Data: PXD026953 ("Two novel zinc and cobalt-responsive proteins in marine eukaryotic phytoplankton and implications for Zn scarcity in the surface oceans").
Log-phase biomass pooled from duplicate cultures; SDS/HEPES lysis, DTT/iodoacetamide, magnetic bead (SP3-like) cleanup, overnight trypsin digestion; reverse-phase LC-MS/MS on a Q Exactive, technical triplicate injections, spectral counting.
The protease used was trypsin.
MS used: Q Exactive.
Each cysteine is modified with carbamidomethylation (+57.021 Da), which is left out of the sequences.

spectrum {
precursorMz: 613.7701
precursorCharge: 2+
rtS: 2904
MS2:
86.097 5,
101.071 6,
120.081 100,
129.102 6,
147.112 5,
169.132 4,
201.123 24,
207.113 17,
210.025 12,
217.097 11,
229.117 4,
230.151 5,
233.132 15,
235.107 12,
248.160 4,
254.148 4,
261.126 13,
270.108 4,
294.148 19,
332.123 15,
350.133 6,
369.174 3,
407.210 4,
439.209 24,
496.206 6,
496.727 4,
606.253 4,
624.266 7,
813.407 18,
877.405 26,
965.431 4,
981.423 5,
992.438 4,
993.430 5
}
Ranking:
1. FSDPGVQSDM(ox)K	almost certain, 99%
Modified residues: oxidation on M10
Explained intensity: 76%
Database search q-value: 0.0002
Protein: Heat shock protein 70 (hsp70, B8C635)
Stretches of unproven order: F1-S2, P4-V6, S8-D9
Assignments: 120.081 Imm-F; 877.405 y8; 439.209 y8 2+; 294.148 y2; 813.407 y8-CH4SO; 207.113 a2; 332.123 b3-H2O; 235.107 b2; 217.097 b2-H2O; 624.266 y5; 129.102 y1-H2O; 496.206 y4; 101.071 Imm-Q; 350.133 b3; 147.112 y1; 230.151 y2-CH4SO; 606.253 y5-H2O; 496.727 y9 2+; 270.108 int. DPG; 992.438 y9; 254.148 int. PGV; 407.210 y8-CH4SO 2+; 369.174 int. DPGV